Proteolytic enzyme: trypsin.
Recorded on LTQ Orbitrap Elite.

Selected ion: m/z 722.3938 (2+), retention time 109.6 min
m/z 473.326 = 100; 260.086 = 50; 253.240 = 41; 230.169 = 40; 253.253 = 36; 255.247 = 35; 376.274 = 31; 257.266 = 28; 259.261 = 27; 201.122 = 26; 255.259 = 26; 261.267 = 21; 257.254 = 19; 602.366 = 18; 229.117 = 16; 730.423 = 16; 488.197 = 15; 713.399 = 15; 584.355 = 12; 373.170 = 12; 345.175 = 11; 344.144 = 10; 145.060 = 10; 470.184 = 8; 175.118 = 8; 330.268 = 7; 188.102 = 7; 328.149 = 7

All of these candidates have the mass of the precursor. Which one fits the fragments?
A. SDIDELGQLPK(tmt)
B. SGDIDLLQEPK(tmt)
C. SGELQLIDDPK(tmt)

B; SGDIDLLQEPK(tmt). Matched b and y ions by option: 2 for A, 8 for B and 3 for C.

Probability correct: 0.99
Annotated peaks:
  145.060 b_2
  201.122 DI-CO internal
  229.117 DI internal
  230.169 tag ion
  260.086 b_3
  344.144 DID internal
  345.175 a_4
  373.170 b_4
  376.274 y_1
  470.184 b_5-H2O
  473.326 y_2
  488.197 b_5
  584.355 y_3-H2O
  602.366 y_3
  730.423 y_4